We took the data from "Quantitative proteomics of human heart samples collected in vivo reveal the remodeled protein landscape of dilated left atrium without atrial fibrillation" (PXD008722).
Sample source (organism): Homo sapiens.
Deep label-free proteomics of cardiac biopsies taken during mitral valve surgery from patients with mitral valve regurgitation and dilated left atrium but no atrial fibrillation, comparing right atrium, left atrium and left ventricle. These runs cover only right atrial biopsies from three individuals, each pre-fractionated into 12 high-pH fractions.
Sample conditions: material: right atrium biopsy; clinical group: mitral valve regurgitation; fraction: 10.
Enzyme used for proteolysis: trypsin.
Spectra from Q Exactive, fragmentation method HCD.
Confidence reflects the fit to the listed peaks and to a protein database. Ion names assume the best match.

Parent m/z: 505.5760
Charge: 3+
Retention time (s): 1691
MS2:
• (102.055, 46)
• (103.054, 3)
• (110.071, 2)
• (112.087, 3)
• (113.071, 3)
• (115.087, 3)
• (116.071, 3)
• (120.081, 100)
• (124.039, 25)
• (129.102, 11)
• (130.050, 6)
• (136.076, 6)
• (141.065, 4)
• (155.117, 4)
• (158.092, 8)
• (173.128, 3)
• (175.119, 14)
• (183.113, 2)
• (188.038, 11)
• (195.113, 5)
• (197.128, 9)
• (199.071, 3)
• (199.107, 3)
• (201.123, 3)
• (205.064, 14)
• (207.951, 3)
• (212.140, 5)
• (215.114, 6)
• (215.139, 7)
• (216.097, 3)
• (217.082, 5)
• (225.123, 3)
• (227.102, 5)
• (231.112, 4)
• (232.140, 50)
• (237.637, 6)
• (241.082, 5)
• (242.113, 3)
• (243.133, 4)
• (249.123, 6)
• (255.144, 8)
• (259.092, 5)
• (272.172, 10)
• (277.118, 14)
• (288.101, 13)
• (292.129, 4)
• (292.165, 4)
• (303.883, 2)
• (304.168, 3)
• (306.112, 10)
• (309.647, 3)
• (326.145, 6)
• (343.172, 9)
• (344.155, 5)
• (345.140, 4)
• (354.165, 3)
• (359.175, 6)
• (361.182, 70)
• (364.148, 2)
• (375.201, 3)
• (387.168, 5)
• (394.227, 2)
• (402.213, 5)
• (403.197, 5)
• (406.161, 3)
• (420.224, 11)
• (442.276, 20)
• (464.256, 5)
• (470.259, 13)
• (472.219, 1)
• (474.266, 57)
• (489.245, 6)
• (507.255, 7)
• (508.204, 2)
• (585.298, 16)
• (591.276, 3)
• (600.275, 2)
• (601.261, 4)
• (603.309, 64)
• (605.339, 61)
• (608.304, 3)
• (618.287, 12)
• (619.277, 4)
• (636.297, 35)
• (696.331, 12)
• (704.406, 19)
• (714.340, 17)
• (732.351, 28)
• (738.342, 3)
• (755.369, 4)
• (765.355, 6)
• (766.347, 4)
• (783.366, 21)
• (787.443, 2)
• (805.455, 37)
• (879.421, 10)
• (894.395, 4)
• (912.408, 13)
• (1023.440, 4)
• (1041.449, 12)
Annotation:
| m/z | ion |
|---|---|
| 175.119 | y1 |
| 232.140 | y2 |
| 361.182 | y3 |
| 474.266 | y4 |
| 237.637 | y4^2 |
| 603.309 | y5 |
| 732.351 | y6 |
| 879.421 | y7 |
| 292.165 | b2 |
| 420.224 | b3 |
| 507.255 | b4 |
| 636.297 | b5 |
| 783.366 | b6 |
| 912.408 | b7 |
| 1041.449 | b8 |
| 158.092 | y1-17 |
| 215.114 | y2-17 |
| 343.172 | y3-18 |
| 344.155 | y3-17 |
| 585.298 | y5-18 |
| 714.340 | y6-18 |
| 402.213 | b3-18 |
| 403.197 | b3-17 |
| 489.245 | b4-18 |
| 618.287 | b5-18 |
| 619.277 | b5-17 |
| 309.647 | b5-18^2 |
| 765.355 | b6-18 |
| 766.347 | b6-17 |
| 894.395 | b7-18 |
| 1023.440 | b8-18 |
| 608.304 | a5 |
| 755.369 | a6 |
| 199.071 | internal SE-18 |
| 215.139 | internal EI-28 |
| 216.097 | internal QS |
| 217.082 | internal SE |
| 225.123 | internal EI-18 |
| 241.082 | internal EE-18 |
| 243.133 | internal EI |
| 249.123 | internal EF-28 |
| 259.092 | internal EE |
| 277.118 | internal EF |
| 292.129 | internal YQ |
| 345.140 | internal QSE |
| 364.148 | internal SEF |
| 406.161 | internal EFE |
| 508.204 | internal YQSE |
| 102.055 | imm. E |
| 112.087 | imm. R-17 |
| 120.081 | imm. F |
| 136.076 | imm. Y |
Candidate: KYQSEFEEIEGR, probability 99%
Mods: none
Formula: C66H99N17O24
Intensity explained: 66%
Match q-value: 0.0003
Protein: Dystrophin (DMD, P11532)
Location: 1017-1028
Measured neutral mass: 1513.706 Da
Order not fixed by the main ion series: K1-Y2
Likely co-fragmented peptide: GM[Oxidation]TVYGLPR, charge 2, m/z 505.26; its peaks: b2 205.064, y2 272.172, b3 306.112, y4 442.276, y5 605.339, y6 704.406, y7 805.455